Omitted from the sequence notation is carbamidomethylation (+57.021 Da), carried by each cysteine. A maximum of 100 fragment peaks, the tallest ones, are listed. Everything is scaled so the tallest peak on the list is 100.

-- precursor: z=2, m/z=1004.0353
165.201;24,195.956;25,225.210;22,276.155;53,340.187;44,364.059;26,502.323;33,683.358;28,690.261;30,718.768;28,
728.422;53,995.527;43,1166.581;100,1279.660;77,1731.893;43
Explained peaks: 276.155 [y2] | 502.323 [y4] | 728.422 [y6] | 1166.581 [b10] | 1279.660 [b11] | 995.527 [parent-NH3²⁺] | 340.187 [int. IPE]
Best hit: EAILENRPQDIPELIEK, good, 90%
Modified residues: none | Error: -6.2 ppm | Bonds covered: 4 of 16 | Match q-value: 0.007 | Protein: Twitching mobility protein (pilU, O67906) | Residues: 295-311 | Organism: Aquifex aeolicus | Observed mass: 2006.056 Da | Order not shown by the fragments: E1-D10, P12-E13, E16-K17

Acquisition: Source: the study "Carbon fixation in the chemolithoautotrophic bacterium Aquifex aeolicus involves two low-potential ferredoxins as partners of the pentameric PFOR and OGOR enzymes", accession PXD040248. Organism: Aquifex aeolicus. Conditions of this sample: strain: VF5; material: cells; medium: SME mineral medium with thiosulfate under H2/CO2; time: late exponential phase; extract: total protein extract (5% SDS), S-Trap digestion. The proteins underwent trypsin digestion. The peptide ions were fragmented by HCD; the mass spectrometer was Q Exactive.